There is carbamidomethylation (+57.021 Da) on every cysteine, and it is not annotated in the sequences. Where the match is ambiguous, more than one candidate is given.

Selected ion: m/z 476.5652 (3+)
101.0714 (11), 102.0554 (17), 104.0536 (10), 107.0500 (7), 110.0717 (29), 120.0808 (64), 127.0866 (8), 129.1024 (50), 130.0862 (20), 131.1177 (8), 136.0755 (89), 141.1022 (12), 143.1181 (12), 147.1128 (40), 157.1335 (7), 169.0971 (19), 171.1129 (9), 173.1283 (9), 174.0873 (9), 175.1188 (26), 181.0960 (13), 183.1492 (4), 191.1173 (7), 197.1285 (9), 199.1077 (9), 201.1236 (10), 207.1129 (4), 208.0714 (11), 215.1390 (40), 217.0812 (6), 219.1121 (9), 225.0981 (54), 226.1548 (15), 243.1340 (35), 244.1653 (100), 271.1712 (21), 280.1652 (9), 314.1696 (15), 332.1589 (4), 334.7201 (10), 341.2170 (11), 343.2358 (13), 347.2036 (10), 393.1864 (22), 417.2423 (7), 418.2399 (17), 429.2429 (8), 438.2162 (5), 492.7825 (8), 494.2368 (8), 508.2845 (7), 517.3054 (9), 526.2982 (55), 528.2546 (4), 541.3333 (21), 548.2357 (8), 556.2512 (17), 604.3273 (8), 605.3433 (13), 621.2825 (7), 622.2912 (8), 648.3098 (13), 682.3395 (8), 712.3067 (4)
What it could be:
  SHPAYTDDPTVPK, probability 99%
Bond coverage: 7 of 12
Observed mass: 1426.674 Da
Assigned peaks: 110.0717: Imm-H; 129.1024: y1-H2O; 130.0862: y1-NH3; 136.0755: Imm-Y; 147.1128: y1; 225.0981: b2; 226.1548: y2-H2O; 244.1653: y2; 271.1712: y5++; 332.1589: PAY internal; 343.2358: y3; 393.1864: b4; 528.2546: a5; 541.3333: y5; 548.2357: PAYTD internal; 556.2512: b5

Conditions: Sample species: Glycine max. Recorded for this sample: material: leaf; setting: growth chamber, vermiculite; time: 28 days after planting. The peptides come from proteins digested with trypsin. Tandem mass spectra were obtained on Q Exactive HF.